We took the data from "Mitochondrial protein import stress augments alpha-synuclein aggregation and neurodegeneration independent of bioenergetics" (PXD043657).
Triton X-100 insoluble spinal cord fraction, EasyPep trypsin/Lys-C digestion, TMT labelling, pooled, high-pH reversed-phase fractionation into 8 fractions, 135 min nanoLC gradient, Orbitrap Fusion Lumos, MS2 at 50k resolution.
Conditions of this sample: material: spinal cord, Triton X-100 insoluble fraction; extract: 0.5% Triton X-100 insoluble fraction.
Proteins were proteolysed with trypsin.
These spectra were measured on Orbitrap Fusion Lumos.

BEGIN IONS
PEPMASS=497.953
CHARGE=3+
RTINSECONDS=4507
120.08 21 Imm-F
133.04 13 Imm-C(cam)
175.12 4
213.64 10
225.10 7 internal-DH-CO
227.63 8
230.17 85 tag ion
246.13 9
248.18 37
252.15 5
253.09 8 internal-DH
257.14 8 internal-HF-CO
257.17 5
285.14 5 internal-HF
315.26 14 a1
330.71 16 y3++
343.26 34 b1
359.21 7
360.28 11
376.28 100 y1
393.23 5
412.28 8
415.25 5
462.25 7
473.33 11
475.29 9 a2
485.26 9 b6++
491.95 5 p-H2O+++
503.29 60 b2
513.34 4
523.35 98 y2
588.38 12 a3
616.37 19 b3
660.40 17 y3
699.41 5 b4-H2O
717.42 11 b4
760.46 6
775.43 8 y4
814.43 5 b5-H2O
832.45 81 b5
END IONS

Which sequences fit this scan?
  [TMT6plex]-IC[Carbamidomethyl]LTDHFK[TMT6plex] - very strong

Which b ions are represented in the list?
b1, b2, b3, b4, b5 and b6.